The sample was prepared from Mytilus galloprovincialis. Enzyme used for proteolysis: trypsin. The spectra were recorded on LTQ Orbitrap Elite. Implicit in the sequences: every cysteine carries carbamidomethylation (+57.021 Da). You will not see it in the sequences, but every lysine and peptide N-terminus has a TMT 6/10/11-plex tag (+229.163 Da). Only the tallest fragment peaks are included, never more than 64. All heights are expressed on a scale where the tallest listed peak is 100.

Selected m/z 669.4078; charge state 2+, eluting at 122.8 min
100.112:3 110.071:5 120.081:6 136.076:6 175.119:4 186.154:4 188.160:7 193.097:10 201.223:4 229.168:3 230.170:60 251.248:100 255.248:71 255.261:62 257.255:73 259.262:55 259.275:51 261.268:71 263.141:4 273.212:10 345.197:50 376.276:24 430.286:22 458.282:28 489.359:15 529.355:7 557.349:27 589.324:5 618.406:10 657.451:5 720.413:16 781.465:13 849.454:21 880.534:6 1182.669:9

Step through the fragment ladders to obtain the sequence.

Taking the precursor at m/z 669.4078 with its charge of 2+, we get a neutral mass of 1336.801 Da.

The y ladder begins at 19.018 (water plus a proton) and is read from the C-terminus:
y1 376.276: +357.258 = K(+229.16)
y2 489.359: +113.083 = L/I
y3 618.406: +129.047 = maybe E
y4 781.465: +163.059 = Y
y5 880.534: +99.069 = V
Gap between the last y ion and the whole peptide (MH+): 457.27 = maybe D + L/I, or E + V, or M + P, after taking off the terminal +229.16; order not shown

b ladder, starting at 1.007 for a proton, read from the N-terminus:
b1 345.197: +344.190 = D with the terminal +229.16
b2 458.282: +113.085 = L/I
b3 557.349: +99.067 = V
b4 720.413: +163.064 = Y
b5 849.454: +129.041 = maybe E
How far from the last b ion to MH+ minus water? 470.34 = maybe K(+229.16) + L/I; order not shown

Sequence with mass gaps: DLVY[129.041 Da]LK. L = Leu or Ile.

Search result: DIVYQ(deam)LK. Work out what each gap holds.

129.041: Q(deam), 129.043 by calculation
Whole peptide: calculated 1336.801 Da, measured 1336.801.

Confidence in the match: 0.99
Ions assigned:
m/z 230.170: intact tag
m/z 345.197: b1
m/z 458.282: b2
m/z 557.349: b3
m/z 376.276: y1
m/z 430.286: a2
m/z 849.454: b5
m/z 720.413: b4
m/z 489.359: y2
m/z 781.465: y4
m/z 618.406: y3
m/z 529.355: a3
m/z 136.076: immonium Y
m/z 880.534: y5